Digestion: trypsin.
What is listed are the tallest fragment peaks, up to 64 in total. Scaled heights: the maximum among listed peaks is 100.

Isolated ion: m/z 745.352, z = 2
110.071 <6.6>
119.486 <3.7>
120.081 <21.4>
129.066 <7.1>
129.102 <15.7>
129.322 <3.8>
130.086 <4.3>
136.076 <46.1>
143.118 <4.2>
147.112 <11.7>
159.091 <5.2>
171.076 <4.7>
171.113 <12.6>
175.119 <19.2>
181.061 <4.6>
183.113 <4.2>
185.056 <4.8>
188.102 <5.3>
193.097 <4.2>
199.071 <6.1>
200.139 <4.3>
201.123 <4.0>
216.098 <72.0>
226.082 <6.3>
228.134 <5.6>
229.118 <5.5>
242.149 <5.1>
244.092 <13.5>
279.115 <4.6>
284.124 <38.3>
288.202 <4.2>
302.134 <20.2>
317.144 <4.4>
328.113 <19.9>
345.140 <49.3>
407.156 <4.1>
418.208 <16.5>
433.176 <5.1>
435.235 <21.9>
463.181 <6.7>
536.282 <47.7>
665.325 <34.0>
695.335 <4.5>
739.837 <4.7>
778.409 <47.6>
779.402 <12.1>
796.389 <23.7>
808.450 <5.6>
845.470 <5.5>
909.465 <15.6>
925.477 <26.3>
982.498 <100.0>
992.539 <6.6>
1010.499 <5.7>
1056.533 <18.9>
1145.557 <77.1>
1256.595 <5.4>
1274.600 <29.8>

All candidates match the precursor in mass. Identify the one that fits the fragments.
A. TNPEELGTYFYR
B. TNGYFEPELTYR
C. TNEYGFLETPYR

C; TNEYGFLETPYR.

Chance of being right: 99%
Interpreted peaks: y1 at 175.119 | y3 at 435.235 | y4 at 536.282 | y5 at 665.325 | y6 at 778.409 | y7 at 925.477 | y8 at 982.498 | y9 at 1145.557 | y10 at 1274.600 | b2 at 216.098 | b3 at 345.140 | y3-NH3 at 418.208 | y10-H2O at 1256.595 | b2-NH3 at 199.071 | b3-NH3 at 328.113 | a2 at 188.102 | a3 at 317.144 | int NE-H2O at 226.082 | int NE at 244.092 | int NEY at 407.156 | imm(F) at 120.081 | imm(Y) at 136.076